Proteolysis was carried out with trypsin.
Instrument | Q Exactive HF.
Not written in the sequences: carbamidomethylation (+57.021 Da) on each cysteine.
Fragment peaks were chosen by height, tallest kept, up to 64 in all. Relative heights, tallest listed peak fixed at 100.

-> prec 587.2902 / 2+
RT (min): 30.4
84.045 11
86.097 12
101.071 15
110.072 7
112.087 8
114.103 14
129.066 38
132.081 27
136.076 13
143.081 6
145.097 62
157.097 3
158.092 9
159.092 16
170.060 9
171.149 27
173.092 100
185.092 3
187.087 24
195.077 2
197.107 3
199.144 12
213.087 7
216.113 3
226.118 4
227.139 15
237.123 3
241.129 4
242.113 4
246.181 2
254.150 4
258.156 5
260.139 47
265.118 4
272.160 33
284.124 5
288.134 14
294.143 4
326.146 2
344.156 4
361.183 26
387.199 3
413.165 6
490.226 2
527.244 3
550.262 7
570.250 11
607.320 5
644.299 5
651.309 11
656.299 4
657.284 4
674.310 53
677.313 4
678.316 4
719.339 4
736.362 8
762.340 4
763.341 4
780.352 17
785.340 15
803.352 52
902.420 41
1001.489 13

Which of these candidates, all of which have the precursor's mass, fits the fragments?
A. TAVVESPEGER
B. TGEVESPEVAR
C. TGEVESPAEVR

Best fit: A

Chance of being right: 99%
Peak annotations:
mz,ion
84.045,imm(E-18)
112.087,imm(R-17)
145.097,a2
157.097,internal SP-28
158.092,y1-17
171.149,internal VV-28
173.092,b2
185.092,internal SP
199.144,internal VV
254.150,b3-18
272.160,b3
284.124,internal PEG
294.143,y5^2+
344.156,y3-17
361.183,y3
413.165,internal PEGE
490.226,y4
570.250,y5-17
656.299,y6-18
657.284,y6-17
674.310,y6
785.340,y7-18
803.352,y7
902.420,y8
1001.489,y9